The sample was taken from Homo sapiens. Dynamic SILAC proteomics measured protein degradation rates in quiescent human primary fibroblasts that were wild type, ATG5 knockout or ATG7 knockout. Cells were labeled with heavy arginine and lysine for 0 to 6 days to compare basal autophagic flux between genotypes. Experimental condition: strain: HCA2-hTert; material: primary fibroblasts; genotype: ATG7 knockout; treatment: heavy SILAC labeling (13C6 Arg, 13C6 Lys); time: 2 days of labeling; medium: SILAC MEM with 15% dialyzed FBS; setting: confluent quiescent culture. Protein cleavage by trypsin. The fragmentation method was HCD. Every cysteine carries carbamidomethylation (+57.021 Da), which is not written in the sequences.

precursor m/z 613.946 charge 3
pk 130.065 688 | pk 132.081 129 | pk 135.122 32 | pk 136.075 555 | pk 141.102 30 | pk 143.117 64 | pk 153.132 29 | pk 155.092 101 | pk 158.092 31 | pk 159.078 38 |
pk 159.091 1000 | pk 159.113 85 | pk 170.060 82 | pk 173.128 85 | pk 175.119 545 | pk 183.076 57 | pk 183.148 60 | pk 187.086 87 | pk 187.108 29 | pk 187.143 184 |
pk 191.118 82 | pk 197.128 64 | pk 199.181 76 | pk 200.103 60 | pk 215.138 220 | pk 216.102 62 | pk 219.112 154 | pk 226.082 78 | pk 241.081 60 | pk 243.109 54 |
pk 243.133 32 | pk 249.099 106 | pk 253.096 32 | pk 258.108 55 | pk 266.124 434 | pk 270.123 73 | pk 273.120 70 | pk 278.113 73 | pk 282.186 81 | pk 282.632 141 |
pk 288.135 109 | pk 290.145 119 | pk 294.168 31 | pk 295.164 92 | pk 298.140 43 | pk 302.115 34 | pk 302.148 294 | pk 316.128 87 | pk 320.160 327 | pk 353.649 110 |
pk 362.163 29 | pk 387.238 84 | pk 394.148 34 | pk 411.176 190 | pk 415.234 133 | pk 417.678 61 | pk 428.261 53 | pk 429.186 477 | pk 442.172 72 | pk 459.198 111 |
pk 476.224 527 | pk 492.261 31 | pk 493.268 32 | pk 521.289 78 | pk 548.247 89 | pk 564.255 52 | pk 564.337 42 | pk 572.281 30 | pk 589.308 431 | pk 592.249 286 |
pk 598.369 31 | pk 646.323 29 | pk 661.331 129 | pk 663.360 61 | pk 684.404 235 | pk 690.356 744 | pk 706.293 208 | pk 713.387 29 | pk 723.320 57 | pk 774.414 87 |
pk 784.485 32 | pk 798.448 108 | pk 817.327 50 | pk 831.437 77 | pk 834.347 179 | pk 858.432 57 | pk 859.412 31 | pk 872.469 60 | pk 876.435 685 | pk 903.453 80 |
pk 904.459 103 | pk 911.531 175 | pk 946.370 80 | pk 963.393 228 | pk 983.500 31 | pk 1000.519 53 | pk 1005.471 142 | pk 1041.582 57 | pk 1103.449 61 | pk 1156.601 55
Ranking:
1. HQYYNQEWTLWDR picked at isotope +1 (prob. 90%)
Chemical formula: C85H111N23O24; Monoisotopic mass: 1837.8172 Da; Protein's organism: Homo sapiens
Matched peaks: 175.119 is y1 | 290.145 is y2 | 476.224 is y3 | 589.308 is y4 | 690.356 is y5 | 876.435 is y6 | 1005.471 is y7 | 266.124 is b2 | 429.186 is b3 | 592.249 is b4 | 706.293 is b5 | 353.649 is b5²⁺ | 834.347 is b6 | 417.678 is b6²⁺ | 963.393 is b7 | 158.092 is y1-NH3 | 273.120 is y2-NH3 | 459.198 is y3-NH3 | 572.281 is y4-NH3 | 859.412 is y6-NH3 | 249.099 is b2-NH3 | 411.176 is b3-H2O | 817.327 is b6-NH3 | 946.370 is b7-NH3 | 564.255 is a4 | 187.143 is internal-TL-CO | 197.128 is internal-TL-H2O | 215.138 is internal-TL | 243.109 is internal-NQ | 258.108 is internal-QE | 270.123 is internal-WT-H2O | 278.113 is internal-YN | 288.135 is internal-WT | 302.115 is internal-WD | 316.128 is internal-EW | 136.075 is imm(Y) | 159.091 is imm(W)